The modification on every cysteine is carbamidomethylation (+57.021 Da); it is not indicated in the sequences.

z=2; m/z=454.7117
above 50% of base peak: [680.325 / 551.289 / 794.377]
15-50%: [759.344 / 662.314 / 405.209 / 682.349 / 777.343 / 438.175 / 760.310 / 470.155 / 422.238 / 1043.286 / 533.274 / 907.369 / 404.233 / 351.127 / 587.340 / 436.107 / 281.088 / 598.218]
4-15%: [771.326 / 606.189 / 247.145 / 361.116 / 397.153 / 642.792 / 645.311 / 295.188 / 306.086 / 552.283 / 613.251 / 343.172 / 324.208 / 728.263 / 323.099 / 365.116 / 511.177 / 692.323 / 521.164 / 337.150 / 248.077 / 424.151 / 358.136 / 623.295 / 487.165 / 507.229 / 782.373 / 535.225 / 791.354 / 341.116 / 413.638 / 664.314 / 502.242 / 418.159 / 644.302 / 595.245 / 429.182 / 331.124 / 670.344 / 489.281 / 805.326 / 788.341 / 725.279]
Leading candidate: NNEEQFK [0.95]
PTMs: none | Elemental formula: C38H57N11O15 | Calculated monoisotopic mass: 907.4036 Da | Precursor mass error: +5.8 ppm | Bonds covered: 4 of 6 | Precursor neutral mass: 907.409 Da | Order taken from the database: Q5-K7
Ion assignments: {"422.238": "y3", "551.289": "y4", "680.325": "y5", "794.377": "y6", "358.136": "b3", "405.209": "y3-NH3", "533.274": "y4-H2O", "662.314": "y5-H2O", "777.343": "y6-NH3", "341.116": "b3-NH3", "470.155": "b4-NH3", "598.218": "b5-NH3"}

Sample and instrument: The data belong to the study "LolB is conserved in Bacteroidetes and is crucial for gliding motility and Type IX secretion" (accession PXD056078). Organism: Flavobacterium johnsoniae. Peptides were produced with trypsin as the protease. What were the spectra measured on? timsTOF Pro.